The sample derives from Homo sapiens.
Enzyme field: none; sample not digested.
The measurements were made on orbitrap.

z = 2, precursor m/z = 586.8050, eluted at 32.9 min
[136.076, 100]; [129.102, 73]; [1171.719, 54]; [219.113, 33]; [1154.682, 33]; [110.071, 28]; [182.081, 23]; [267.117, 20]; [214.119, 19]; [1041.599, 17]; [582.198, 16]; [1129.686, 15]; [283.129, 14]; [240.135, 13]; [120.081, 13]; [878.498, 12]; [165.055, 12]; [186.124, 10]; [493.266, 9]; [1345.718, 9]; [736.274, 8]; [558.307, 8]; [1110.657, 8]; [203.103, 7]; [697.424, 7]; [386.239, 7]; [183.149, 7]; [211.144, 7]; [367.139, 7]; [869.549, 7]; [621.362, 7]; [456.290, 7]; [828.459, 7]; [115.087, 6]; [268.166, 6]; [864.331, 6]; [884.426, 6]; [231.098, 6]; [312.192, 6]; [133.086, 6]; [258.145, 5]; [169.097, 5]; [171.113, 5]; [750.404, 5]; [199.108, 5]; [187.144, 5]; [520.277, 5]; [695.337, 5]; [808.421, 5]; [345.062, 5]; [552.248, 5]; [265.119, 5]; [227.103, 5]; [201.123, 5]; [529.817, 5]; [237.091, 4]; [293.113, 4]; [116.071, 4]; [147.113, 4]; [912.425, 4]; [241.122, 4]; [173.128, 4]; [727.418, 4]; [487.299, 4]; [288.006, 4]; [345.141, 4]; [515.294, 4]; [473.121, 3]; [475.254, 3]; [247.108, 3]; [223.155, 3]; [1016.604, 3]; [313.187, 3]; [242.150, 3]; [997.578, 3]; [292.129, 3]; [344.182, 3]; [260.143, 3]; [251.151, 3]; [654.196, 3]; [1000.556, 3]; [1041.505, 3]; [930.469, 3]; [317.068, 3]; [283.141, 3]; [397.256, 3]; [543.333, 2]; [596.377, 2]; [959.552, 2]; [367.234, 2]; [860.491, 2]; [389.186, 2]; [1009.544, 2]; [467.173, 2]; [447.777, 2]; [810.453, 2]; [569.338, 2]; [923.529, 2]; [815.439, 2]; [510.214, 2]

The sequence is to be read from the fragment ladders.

The precursor at m/z 586.8050, charge 2+, has a neutral mass of 1171.595 Da.

y ions read from the C-terminal end; the starting point is water plus a proton (19.018):
y1 182.081: +163.063 = Y
y2 283.129: +101.048 = T
y4 493.266: +210.137 = a gap that could be L/I + P
y5 621.362: +128.096 = K
y6 750.404: +129.042 = E
y7 878.498: +128.094 = K
y8 1009.544: +131.046 = M
From the final y ion to the whole peptide (MH+): 163.06 = Y

What the steps support is YMKEK(210.137 Da)TY; they leave the rest open.

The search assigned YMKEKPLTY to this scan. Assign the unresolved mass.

210.137: PL, 210.137 by calculation
Peptide mass: 1171.595 Da (calculated).

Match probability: 0.99
Peak identities:
136.076 Imm-Y
182.081 y1
265.119 y2-H2O
267.117 a2
283.129 y2
312.192 internal PLT
386.239 internal KEK
389.186 internal MKE
475.254 y4-H2O
493.266 y4
552.248 b4
621.362 y5
750.404 y6
860.491 y7-H2O
878.498 y7
1009.544 y8